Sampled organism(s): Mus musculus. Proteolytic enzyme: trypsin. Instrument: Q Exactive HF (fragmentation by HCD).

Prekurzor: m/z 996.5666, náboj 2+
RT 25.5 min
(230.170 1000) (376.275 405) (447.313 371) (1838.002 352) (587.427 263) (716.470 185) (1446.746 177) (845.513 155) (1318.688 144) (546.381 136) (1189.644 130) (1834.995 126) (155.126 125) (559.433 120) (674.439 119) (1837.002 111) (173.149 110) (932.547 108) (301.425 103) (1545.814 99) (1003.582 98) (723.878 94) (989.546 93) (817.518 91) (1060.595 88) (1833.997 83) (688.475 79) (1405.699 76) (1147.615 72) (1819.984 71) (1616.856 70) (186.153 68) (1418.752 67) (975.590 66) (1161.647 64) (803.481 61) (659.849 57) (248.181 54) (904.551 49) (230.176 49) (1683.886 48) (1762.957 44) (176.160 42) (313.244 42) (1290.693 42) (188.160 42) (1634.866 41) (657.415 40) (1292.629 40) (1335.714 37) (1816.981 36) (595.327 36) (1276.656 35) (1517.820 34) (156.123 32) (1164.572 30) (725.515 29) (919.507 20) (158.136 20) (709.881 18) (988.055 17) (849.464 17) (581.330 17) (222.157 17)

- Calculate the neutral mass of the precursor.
  1991.119 Da, calculated as (m/z − 1.00728) × 2.

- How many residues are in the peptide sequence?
  The peptide is 12 residues long.

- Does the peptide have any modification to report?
  Yes, the peptide has a TMT 6/10/11-plex tag on the N-terminus, a TMT 6/10/11-plex tag on K1 and a TMT 6/10/11-plex tag on K12.

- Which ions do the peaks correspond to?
  cleaved tag (230.170), y(1) (376.275), y(2) (447.313), b(1) (587.427), b(2) (716.470), b(9) (1446.746), b(3) (845.513), b(8) (1318.688), y(3) (546.381), b(7) (1189.644), a(1) (559.433), y(4) (674.439), b(4) (932.547), b(10) (1545.814), b(5) (1003.582), b(9)++ (723.878), y(7) (989.546), a(3) (817.518), b(6) (1060.595), a(2) (688.475), y(11) (1405.699), y(9) (1147.615), b(11) (1616.856), a(9) (1418.752), a(5) (975.590), a(7) (1161.647), y(5) (803.481), b(8)++ (659.849), a(4) (904.551), a(8) (1290.693), y(4)-NH3 (657.415), b(7)++ (595.327), y(10) (1276.656), a(10) (1517.820), precursor-NH3++ (988.055)

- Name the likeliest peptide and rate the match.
  #1 [+229.1629]-K[+229.1629]EESAGEEQVAK[+229.1629]	99%

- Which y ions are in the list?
  y1, y2, y3, y4, y5, y7, y9, y10 and y11.

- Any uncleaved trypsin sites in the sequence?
  1, C-terminal to K1.